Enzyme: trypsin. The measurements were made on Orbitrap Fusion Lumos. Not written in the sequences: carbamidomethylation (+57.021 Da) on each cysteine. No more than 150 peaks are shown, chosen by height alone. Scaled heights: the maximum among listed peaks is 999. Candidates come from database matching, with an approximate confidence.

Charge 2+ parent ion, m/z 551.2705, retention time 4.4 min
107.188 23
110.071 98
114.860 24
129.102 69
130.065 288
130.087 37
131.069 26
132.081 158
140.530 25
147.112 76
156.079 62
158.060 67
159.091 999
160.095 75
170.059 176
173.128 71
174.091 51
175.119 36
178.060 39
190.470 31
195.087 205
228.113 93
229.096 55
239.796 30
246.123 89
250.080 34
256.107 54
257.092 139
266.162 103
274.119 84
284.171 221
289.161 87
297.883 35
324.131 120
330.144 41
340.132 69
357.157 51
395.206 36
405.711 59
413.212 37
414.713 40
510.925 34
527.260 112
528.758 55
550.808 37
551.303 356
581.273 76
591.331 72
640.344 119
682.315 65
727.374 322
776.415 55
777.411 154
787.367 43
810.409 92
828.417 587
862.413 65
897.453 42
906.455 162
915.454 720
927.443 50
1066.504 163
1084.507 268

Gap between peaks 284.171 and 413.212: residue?
The spacing of 129.041 matches glutamate (E), whose residue mass is 129.043.

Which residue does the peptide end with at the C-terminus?
K = lysine.

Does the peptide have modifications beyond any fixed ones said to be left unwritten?
The answer is no.

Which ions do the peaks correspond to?
147.11 is y1, 284.17 is y2, 413.21 is y3, 527.26 is y4, 640.34 is y5, 727.37 is y6, 828.42 is y7, 414.71 is y7^2, 915.45 is y8, 274.12 is b2, 129.10 is y1-H2O, 130.09 is y1-NH3, 266.16 is y2-H2O, 395.21 is y3-H2O, 810.41 is y7-H2O, 405.71 is y7-H2O^2, 897.45 is y8-H2O, 256.11 is b2-H2O, 357.16 is b3-H2O, 246.12 is a2, 110.07 is immonium H, 159.09 is immonium W, 160.10 is immonium W 13C

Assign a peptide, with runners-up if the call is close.
WSTSLNEHK
Match confidence: near certain
Not ruled out: n/a

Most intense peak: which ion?
The ion immonium W accounts for m/z 159.091: the immonium ion of tryptophan.

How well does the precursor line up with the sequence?
The error is +1.2 ppm relative to the theoretical m/z of 551.2698.